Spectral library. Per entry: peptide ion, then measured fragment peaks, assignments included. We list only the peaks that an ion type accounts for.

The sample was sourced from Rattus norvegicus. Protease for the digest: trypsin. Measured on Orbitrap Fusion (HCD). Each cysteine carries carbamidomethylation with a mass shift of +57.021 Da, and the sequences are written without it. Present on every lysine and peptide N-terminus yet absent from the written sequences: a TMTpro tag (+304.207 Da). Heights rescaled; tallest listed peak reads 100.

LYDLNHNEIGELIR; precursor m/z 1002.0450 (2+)
175.119 <60> y1
305.214 <64> tag ion
390.304 <57> a1
401.287 <31> y3
418.299 <87> b1
581.362 <20> b2
587.352 <29> y5
587.813 <20> b7(2+)
652.333 <35> b8(2+)
696.389 <85> b3
700.435 <43> y6
801.907 <17> b11(2+)
809.473 <15> b4
829.478 <17> y7
923.516 <29> b5
943.521 <27> y8
993.536 <35> precursor-17(2+)
1080.578 <41> y9
1194.623 <32> y10
1307.706 <100> y11
1422.735 <22> y12
1585.795 <31> y13
Estimated confidence: 99%